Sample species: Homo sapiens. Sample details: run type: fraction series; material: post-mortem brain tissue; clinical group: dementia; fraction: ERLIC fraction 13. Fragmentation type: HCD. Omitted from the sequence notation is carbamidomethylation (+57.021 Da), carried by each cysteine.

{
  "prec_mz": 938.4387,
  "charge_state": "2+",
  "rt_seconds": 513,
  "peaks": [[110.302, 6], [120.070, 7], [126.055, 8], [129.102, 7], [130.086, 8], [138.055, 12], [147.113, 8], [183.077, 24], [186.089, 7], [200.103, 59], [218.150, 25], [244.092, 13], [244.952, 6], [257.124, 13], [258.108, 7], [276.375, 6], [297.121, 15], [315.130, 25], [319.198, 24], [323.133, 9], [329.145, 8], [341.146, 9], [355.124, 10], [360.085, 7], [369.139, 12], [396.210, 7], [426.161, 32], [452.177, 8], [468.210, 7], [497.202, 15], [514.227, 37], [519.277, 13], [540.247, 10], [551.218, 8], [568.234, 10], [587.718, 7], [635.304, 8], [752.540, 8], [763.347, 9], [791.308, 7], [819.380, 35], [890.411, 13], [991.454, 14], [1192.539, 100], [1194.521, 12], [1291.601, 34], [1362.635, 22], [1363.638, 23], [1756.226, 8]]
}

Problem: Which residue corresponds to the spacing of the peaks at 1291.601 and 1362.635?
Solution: They sit 71.034 apart, and that matches alanine (A) (residue mass 71.037).

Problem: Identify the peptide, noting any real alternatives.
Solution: {"AQENAAVSNTAGQDEATAK": "99%"}

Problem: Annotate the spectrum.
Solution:
m/z 129.102: y1-H2O
m/z 130.086: y1-NH3
m/z 147.113: y1
m/z 183.077: b2-NH3
m/z 186.089: internal-NA
m/z 200.103: b2
m/z 218.150: y2
m/z 244.092: internal-EN
m/z 257.124: internal-NAA
m/z 258.108: internal-QE
m/z 297.121: internal-ENA-H2O
m/z 315.130: internal-ENA
m/z 319.198: y3
m/z 329.145: b3
m/z 426.161: b4-NH3
m/z 497.202: b5-NH3
m/z 514.227: b5
m/z 519.277: y5
m/z 568.234: b6-NH3
m/z 819.380: y8
m/z 890.411: y9
m/z 991.454: y10
m/z 1192.539: y12
m/z 1291.601: y13
m/z 1362.635: y14
m/z 1363.638: y14+i

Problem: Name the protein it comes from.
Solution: Protein phosphatase 1 regulatory subunit 21 (PPP1R21, Q6ZMI0), residues 616 to 634.

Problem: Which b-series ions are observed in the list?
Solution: b2, b3 and b5.